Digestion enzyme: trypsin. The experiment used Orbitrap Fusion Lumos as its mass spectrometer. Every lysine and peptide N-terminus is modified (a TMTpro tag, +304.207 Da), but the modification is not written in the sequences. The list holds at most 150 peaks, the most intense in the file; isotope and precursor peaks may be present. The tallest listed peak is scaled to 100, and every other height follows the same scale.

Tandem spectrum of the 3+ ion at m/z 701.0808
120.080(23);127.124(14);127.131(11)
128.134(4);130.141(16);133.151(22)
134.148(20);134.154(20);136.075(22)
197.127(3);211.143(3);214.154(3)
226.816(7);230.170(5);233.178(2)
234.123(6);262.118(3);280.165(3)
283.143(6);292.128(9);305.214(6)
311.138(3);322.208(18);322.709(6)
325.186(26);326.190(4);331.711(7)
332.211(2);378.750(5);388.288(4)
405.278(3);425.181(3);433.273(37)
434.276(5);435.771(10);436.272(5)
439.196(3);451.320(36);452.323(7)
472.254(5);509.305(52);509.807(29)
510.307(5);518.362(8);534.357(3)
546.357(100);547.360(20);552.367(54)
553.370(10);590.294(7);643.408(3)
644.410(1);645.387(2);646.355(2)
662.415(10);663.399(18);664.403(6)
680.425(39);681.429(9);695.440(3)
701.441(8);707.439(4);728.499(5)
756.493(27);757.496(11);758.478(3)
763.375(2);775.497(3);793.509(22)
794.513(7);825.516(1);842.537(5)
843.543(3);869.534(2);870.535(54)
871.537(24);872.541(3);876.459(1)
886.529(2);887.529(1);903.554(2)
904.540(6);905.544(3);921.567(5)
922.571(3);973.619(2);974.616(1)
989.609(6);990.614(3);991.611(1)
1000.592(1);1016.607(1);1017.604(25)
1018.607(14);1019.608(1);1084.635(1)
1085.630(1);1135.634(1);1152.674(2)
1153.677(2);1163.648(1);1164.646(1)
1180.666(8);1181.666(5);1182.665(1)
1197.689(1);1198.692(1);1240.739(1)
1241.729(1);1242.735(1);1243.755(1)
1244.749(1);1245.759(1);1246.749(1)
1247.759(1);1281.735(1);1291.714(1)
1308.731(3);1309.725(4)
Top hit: QLPLNFYQIQTK
Confidence in the match: 99%
Modifications: only the fixed ones; Elemental formula: C86[13C]14H159N19[15N]4O25; Calculated monoisotopic mass: 2100.2229 Da; Precursor error: -1.1 ppm; Bond coverage: 11 of 11; Precursor neutral mass: 2100.221 Da
Fragment assignments: y1 +K 451.320 | y2 +T 552.367 | y3 +Q 680.425 | y4 +I 793.509 | y5 +Q 921.567 | y6 +Y 1084.635 | b1 +Q 433.273 | b2 +L 546.357 | b3 +P 643.408 | b4 +L 756.493 | b5 +N 870.535 | b6 +F 1017.604 | b7 +Y 1180.666 | b8 +Q 1308.731 | y2-H2O 534.357 | y3-H2O 662.415 | y3-NH3 663.399 | y3-H2O++ 331.711 | y4-H2O 775.497 | y5-H2O 903.554 | y5-NH3 904.540 | b7-NH3 1163.648 | a1 405.278 | a2 518.362 | a4 728.499 | a5 842.537 | a6 989.609 | a7 1152.674 | internal LP 211.143 | internal NF-CO 234.123 | internal NF 262.118 | internal FY-CO 283.143 | internal YQ 292.128 | internal FY 311.138 | internal PLN 325.186 | internal NFY 425.181 | internal FYQ 439.196 | internal PLNF 472.254 | internal PLNFYQ 763.375 | F immonium 120.080 | Y immonium 136.075 | whole tag 305.214 | reporter 127.124 | reporter 127.131 | reporter 128.134 | reporter 130.141 | reporter 133.151 | reporter 134.148 | reporter 134.154 | internal PLN iso1 326.190 | y3-H2O++ iso1 332.211 | b1 iso1 434.276 | y1 iso1 452.323 | b2 iso1 547.360 | y2 iso1 553.370 | b3 iso1 644.410 | y3-NH3 iso1 664.403 | y3 iso1 681.429 | b4 iso1 757.496 | y4 iso1 794.513 | a5 iso1 843.543 | b5 iso1 871.537 | b5 iso2 872.541 | y5-NH3 iso1 905.544 | y5 iso1 922.571 | a6 iso1 990.614 | a6 iso2 991.611 | b6 iso1 1018.607 | b6 iso2 1019.608 | y6 iso1 1085.630 | a7 iso1 1153.677 | b7-NH3 iso1 1164.646 | b7 iso1 1181.666 | b7 iso2 1182.665 | b8 iso1 1309.725